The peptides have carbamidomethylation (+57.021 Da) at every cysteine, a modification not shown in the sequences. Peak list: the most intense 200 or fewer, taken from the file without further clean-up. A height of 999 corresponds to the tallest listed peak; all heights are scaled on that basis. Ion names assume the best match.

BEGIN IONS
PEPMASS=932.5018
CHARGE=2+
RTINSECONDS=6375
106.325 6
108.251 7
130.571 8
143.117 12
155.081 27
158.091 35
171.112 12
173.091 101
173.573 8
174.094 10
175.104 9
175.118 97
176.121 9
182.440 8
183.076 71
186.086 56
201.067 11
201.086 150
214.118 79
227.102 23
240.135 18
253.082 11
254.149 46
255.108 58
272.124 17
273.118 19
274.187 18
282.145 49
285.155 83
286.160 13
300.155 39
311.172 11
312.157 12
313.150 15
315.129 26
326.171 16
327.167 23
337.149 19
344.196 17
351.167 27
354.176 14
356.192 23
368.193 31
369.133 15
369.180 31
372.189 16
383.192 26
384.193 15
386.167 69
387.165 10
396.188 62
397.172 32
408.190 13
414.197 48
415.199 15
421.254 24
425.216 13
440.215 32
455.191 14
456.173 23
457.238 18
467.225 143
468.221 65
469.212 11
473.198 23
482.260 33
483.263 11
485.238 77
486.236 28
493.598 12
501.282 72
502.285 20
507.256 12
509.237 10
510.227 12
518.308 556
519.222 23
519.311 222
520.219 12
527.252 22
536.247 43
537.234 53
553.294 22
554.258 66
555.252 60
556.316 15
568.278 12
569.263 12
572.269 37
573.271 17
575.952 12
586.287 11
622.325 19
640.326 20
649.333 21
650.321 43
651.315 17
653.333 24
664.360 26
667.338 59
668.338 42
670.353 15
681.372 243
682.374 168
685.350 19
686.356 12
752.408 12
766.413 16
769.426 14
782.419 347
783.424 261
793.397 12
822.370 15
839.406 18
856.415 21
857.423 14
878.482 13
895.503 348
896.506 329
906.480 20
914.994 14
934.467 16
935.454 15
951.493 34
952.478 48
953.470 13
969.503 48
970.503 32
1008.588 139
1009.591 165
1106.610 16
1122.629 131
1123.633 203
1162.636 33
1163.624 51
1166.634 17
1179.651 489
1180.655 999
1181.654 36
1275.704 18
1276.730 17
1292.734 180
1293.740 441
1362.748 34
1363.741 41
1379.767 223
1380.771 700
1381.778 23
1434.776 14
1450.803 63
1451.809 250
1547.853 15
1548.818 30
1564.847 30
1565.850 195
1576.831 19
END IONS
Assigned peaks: y4 (518.308), y10 (1179.651), y7 (895.503), y6 (782.419), y7 iso1 (896.506), y6 iso1 (783.424), y5 (681.372), y12 (1379.767), y4 iso1 (519.311), y11 (1292.734), y5 iso1 (682.374), y8 iso1 (1009.591), b2 (201.086), b5-H2O (467.225), y8 (1008.588), y9 (1122.629), a2 (173.091), y1 (175.118), internal-AVN (285.155), internal-VN (214.118), b5 (485.238), y4-NH3 (501.282), b2-H2O (183.076), b6-H2O (554.258), y13 (1450.803), b4-H2O (396.188), b7-H2O (667.338), internal-NAS-H2O (255.108), internal-NA (186.086), b3-H2O (282.145), b10 (969.503), b10-NH3 (952.478), b4 (414.197), b7-H2O iso1 (668.338), y12-NH3 iso1 (1363.741), b3 (300.155), b6 (572.269), y1-NH3 (158.091), y12-NH3 (1362.748), b10-H2O (951.493), b4-NH3 (397.172), b10 iso1 (970.503), y14 (1564.847), y3 (421.254), internal-AVNA (356.192), b9 (856.415), y4-NH3 iso1 (502.285), b7 (685.350), internal-NAS (273.118), y11-NH3 (1275.704), y2 (274.187), a5 (457.238), internal-PFV (344.196), b6 iso1 (573.271), internal-VNAS (372.189), b4 iso1 (415.199), b9 iso1 (857.423), y7-NH3 (878.482), internal-AVN iso1 (286.160), internal-YPF (408.190), internal-AV-CO (143.117), internal-YPFV (507.256), b7 iso1 (686.356), internal-AV (171.112), internal-TYPF (509.237), a2 iso1 (174.094), y1 iso1 (176.121)
Putative peptide: EAVNASLGNLLTYPFVR 99%
Chemical formula: C85H134N22O25 | Precursor mass error: -0.0 ppm | Backbone bonds with an ion: 15 of 16 | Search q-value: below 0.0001 | Residues whose order the peaks leave open: E1-A2

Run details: Sample species: Lathyrus oleraceus. Experimental condition: material: chloroplast membrane fraction; extract: sucrose gradient membrane fraction, in-gel tryptic digest. The digesting enzyme was trypsin. Instrument = Orbitrap Eclipse.